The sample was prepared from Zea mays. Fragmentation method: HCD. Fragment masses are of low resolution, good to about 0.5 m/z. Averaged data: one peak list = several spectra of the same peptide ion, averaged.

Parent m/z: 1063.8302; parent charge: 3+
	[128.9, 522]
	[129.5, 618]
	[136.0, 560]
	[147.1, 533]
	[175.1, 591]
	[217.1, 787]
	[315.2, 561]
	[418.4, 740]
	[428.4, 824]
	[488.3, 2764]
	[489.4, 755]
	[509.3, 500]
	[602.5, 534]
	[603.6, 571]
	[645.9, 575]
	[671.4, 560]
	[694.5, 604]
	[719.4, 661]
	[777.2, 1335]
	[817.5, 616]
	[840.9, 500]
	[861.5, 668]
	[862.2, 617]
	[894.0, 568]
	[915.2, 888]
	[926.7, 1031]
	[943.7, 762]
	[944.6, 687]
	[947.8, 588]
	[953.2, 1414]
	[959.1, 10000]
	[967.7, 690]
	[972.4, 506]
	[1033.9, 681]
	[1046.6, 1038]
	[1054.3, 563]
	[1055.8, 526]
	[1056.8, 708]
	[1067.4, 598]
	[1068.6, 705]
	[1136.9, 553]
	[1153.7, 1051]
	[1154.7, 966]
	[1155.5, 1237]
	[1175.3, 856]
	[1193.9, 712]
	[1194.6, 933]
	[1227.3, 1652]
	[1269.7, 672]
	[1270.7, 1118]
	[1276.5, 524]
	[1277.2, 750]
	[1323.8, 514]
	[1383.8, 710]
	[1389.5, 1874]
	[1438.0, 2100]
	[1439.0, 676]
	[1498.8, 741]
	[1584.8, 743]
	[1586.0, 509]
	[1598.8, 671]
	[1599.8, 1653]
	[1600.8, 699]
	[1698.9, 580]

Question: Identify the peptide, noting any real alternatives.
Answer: TDVPPQVSQGDSSAVHFDFETQSQNPPFK
Probability correct: 99%

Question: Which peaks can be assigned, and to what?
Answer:
y1 147.1
y4 488.3
y5 602.5
y7 817.5
y9 1046.6
y13 1584.8
y14++ 861.5
y22++ 1227.3
y25++ 1389.5
y25+++ 926.7
y26++ 1438.0
y26+++ 959.1
b2 217.1
y21-NH3++ 1175.3
b12-NH3 1194.6
a13 1270.7
y26-H2O+++ or y26-NH3+++ 953.2
y4 isotope 489.4
y13 isotope 1586.0

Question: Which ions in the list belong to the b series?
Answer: b2.